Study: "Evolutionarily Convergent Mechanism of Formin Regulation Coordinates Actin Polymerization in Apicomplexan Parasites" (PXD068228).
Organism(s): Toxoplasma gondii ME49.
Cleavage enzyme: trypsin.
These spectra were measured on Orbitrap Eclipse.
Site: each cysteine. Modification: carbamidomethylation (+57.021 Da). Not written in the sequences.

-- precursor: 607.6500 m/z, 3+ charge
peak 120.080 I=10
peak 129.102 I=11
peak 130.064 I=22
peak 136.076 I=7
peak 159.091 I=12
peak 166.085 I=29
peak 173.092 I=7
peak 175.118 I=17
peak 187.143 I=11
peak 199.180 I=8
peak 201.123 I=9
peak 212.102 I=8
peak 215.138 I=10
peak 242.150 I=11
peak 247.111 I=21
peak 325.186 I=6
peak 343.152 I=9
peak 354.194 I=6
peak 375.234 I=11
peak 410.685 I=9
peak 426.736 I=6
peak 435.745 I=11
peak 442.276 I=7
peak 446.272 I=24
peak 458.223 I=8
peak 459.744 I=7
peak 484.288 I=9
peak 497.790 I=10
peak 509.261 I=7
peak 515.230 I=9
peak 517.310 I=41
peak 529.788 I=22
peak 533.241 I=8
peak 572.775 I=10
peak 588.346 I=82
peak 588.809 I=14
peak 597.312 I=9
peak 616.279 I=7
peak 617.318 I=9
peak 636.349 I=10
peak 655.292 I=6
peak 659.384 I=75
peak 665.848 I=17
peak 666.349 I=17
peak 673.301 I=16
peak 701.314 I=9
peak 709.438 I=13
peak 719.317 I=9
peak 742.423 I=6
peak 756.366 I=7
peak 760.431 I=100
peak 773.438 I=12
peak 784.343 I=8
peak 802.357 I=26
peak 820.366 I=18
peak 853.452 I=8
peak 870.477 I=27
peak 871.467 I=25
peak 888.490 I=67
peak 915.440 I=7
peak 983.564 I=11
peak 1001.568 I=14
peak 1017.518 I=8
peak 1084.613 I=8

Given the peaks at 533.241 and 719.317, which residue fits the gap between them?
Delta = 186.076; match: tryptophan (W) (residue mass 186.079).

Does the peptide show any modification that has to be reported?
Yes, namely oxidation on M2.

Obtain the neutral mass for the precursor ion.
1819.928 Da, which is the difference m/z − 1.00728 multiplied by 3.

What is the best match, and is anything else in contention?
VM[Oxidation]TGGAWTLQTAAAATVR
Reliability: very high
Alternative assignments: none

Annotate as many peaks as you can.
175.118 y1+, 375.234 y3+, 446.272 y4+, 517.310 y5+, 588.346 y6+, 659.384 y7+, 760.431 y8+, 888.490 y9+, 1001.568 y10+, 247.111 b2+, 533.241 b6+, 719.317 b7+, 820.366 b8+, 742.423 y8-H2O+, 870.477 y9-H2O+, 871.467 y9-NH3+, 435.745 y9-H2O++, 983.564 y10-H2O+, 1084.613 y11-H2O+, 515.230 b6-H2O+, 701.314 b7-H2O+, 756.366 b8-CH4SO+, 802.357 b8-H2O+, 915.440 b9-H2O+, 173.092 int(TA), 187.143 int(TL-CO), 201.123 int(TV), 215.138 int(TL), 242.150 int(LQ), 159.091 imm W